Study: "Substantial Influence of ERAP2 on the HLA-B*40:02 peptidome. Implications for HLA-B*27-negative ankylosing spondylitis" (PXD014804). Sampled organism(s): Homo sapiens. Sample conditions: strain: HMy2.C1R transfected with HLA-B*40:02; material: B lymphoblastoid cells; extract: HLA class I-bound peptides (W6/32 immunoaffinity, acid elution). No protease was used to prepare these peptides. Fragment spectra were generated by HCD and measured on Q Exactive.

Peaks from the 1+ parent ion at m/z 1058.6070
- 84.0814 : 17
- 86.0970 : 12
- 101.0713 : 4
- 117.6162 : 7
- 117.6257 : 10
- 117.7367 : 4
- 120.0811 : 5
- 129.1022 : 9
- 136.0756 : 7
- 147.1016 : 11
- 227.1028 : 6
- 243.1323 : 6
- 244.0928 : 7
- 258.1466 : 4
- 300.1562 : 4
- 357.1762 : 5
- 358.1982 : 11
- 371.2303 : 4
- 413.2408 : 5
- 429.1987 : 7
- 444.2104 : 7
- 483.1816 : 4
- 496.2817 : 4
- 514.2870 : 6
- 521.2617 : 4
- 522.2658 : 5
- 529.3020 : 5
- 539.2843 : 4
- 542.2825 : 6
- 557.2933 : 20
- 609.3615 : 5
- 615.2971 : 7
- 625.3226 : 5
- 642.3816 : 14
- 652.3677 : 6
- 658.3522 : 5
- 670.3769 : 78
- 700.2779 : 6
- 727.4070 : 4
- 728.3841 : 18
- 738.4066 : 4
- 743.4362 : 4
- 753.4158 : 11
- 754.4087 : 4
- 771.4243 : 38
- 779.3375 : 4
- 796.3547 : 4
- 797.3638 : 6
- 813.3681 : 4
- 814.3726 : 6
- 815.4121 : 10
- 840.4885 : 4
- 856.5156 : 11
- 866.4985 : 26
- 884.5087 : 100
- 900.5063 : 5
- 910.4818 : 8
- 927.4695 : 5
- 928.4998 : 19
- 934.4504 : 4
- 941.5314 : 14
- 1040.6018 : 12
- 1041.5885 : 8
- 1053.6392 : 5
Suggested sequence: KEGELITIGV (confident, 99%)
Calculated monoisotopic mass: 1057.6019 Da | Precursor mass error: -2.1 ppm | Intensity explained: 62% | Backbone bonds with an ion: 7 of 9 | Protein: Transient receptor potential cation channel subfamily M member 2 (TRPM2, O94759) | Protein positions: 232-241 | Organism: Homo sapiens | Stretches of unproven order: K1-E2, G3-E4
Peak assignments: immonium K-17 84.0814 | immonium L/I 86.0970 | internal-EL 243.1323 | b2 258.1466 | internal-GEL 300.1562 | y4-18 371.2303 | internal-GELI 413.2408 | internal-EGEL 429.1987 | b4 444.2104 | a5 529.3020 | b5-18 539.2843 | b5 557.2933 | a6 642.3816 | b6-18 652.3677 | b6 670.3769 | b7-18 753.4158 | b7 771.4243 | a8 856.5156 | b8-18 866.4985 | b8 884.5087 | b9 941.5314 | precursor-18 1040.6018 | precursor-17 1041.5885